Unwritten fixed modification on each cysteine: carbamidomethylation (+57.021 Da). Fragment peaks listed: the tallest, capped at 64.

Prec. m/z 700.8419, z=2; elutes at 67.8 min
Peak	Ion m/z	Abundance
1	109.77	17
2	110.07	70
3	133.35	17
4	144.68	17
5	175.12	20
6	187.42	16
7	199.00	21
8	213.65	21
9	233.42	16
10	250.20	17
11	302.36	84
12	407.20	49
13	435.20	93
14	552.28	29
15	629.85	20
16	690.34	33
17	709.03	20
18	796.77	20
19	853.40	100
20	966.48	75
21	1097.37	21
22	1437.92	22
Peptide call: (-17.03)-QSVHLYQNLCR
Probability correct: 99%
Modified residues: cyclisation to pyroglutamate on the N-terminus
Chemical formula: C60H93N19O18S
Calculated monoisotopic mass: 1399.6667 Da
Intensity explained: 59%
Backbone bonds with an ion: 5 of 10
Residues whose order the peaks leave open: Q1-V3, Q7-C10
What each peak is:
- 110.07: imm. H
- 175.12: y1
- 407.20: a4
- 435.20: b4
- 552.28: y8++
- 690.34: y5
- 853.40: y6
- 966.48: y7

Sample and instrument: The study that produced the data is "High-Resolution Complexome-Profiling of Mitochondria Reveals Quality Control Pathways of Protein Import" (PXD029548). The sample was sourced from Saccharomyces cerevisiae. Mitochondria (1 mg) isolated by differential centrifugation, solubilised in 1% digitonin, separated by blue native gradient PAGE, cryo-sliced (300 µm); slices digested and analysed by LC-MS/MS on an Orbitrap Exploris 480. Sample conditions: material: isolated mitochondria; extract: digitonin-solubilised protein complexes, blue native gel slice; fraction: gel slice 113. The digesting enzyme was trypsin. These spectra were measured on Orbitrap Exploris 480.